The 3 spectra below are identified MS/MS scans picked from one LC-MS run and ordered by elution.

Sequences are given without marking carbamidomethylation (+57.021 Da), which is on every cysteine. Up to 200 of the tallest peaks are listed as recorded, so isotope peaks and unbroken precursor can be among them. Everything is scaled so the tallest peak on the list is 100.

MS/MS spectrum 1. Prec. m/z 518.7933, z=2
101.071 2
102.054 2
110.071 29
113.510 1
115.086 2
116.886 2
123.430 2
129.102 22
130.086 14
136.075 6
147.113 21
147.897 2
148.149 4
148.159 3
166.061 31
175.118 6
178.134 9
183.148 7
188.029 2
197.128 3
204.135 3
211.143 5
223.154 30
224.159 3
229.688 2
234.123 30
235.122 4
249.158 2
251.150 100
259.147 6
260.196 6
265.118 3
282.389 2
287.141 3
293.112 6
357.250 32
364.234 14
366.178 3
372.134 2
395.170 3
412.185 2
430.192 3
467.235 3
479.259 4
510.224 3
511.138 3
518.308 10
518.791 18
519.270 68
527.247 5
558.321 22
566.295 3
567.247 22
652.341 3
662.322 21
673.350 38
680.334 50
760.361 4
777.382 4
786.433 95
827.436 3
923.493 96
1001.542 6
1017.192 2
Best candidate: LHLDSNPLK
Posterior probability: 99%
Chemical formula: C46H77N13O14
Bonds covered: 8 of 8
Matched peaks: 110.071 = immonium H, 129.102 = y1-H2O, 130.086 = y1-NH3, 147.113 = y1, 183.148 = PL-CO internal, 211.143 = PL internal, 223.154 = a2, 224.159 = a2 13C, 251.150 = b2, 260.196 = y2, 357.250 = y3, 364.234 = b3, 366.178 = HLD internal, 430.192 = LDSN internal, 479.259 = b4, 518.791 = precursor++, 558.321 = y5, 566.295 = b5, 652.341 = a6, 662.322 = b6-H2O, 673.350 = y6, 680.334 = b6, 760.361 = b7-NH3, 777.382 = b7, 786.433 = y7, 923.493 = y8

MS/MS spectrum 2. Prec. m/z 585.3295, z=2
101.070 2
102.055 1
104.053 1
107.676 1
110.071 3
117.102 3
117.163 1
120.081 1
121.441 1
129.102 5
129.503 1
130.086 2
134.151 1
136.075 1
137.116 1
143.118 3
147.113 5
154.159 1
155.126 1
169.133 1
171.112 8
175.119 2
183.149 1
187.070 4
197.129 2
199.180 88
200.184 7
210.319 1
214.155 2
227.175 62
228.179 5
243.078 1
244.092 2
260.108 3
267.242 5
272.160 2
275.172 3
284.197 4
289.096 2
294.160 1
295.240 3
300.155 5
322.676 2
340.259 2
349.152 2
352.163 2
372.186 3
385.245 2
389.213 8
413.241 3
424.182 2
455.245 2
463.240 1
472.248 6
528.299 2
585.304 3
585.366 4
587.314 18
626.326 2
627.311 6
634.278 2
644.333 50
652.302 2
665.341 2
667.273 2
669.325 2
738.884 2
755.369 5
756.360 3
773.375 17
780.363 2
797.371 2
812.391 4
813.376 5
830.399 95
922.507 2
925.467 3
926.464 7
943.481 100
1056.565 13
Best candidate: ILLGEGPTNQK
Posterior probability: 99%
Chemical formula: C51H88N14O17
Bonds covered: 9 of 10
Matched peaks: 101.070 = immonium Q, 102.055 = immonium E, 129.102 = y1-H2O, 130.086 = y1-NH3, 143.118 = LG-CO internal, 147.113 = y1, 171.112 = LG internal, 187.070 = GE internal, 199.180 = a2, 200.184 = a2 13C, 227.175 = b2, 228.179 = b2 13C, 244.092 = GEG internal, 275.172 = y2, 284.197 = LLG internal, 294.160 = y5++, 300.155 = LGE internal, 340.259 = b3, 372.186 = y3-NH3, 389.213 = y3, 413.241 = LLGE internal, 463.240 = y9-H2O++, 472.248 = y9++, 587.314 = y5, 626.326 = y6-H2O, 627.311 = y6-NH3, 644.333 = y6, 755.369 = y7-H2O, 773.375 = y7, 812.391 = y8-H2O, 813.376 = y8-NH3, 830.399 = y8, 925.467 = y9-H2O, 926.464 = y9-NH3, 943.481 = y9, 1056.565 = y10

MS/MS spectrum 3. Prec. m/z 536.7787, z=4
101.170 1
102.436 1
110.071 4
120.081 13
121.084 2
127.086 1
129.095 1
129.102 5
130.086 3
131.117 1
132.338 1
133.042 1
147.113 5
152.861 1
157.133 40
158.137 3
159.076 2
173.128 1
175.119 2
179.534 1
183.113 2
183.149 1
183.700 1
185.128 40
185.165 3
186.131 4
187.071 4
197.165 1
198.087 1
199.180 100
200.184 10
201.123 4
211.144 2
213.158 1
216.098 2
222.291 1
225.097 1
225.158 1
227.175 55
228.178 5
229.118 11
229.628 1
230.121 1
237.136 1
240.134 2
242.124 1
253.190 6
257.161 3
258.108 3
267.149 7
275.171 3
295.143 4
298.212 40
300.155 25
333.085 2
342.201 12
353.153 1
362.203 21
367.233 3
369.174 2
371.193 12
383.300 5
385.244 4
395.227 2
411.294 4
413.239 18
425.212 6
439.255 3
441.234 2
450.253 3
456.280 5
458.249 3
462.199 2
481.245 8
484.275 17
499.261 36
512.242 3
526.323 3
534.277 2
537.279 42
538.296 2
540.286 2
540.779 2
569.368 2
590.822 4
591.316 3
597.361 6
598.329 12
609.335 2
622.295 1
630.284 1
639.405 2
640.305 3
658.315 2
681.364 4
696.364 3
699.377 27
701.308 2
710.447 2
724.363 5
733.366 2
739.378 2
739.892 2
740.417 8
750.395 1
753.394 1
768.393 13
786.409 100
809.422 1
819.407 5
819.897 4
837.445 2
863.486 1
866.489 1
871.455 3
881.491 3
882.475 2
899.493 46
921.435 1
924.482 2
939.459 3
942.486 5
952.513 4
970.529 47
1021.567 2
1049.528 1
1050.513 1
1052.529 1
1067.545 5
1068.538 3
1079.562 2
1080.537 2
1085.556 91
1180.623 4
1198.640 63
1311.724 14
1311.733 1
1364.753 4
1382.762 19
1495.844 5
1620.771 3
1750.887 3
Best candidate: FFVLCGDLIHAMPGKPWR
Posterior probability: 90%
Chemical formula: C101H150N26O22S2
Bonds covered: 11 of 17
Matched peaks: 110.071 = immonium H, 120.081 = immonium F, 121.084 = immonium F 13C, 133.042 = immonium C(cam), 175.119 = y1, 229.628 = y3++, 267.149 = a2, 295.143 = b2, 362.203 = y6-NH3++, 458.249 = y3, 540.286 = y9++, 724.363 = b6, 739.378 = y13++, 740.417 = y6, 819.407 = y14++, 871.455 = y7, 942.486 = y8, 1079.562 = y9, 1620.771 = y14-NH3, 1750.887 = y15

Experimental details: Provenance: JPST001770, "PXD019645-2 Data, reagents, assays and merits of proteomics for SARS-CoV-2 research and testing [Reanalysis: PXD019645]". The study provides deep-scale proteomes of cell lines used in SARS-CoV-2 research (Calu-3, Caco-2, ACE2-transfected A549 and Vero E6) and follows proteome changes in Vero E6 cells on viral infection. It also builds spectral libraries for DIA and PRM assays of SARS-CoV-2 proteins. Protease for the digest: trypsin. Analysis was carried out on Orbitrap Fusion Lumos.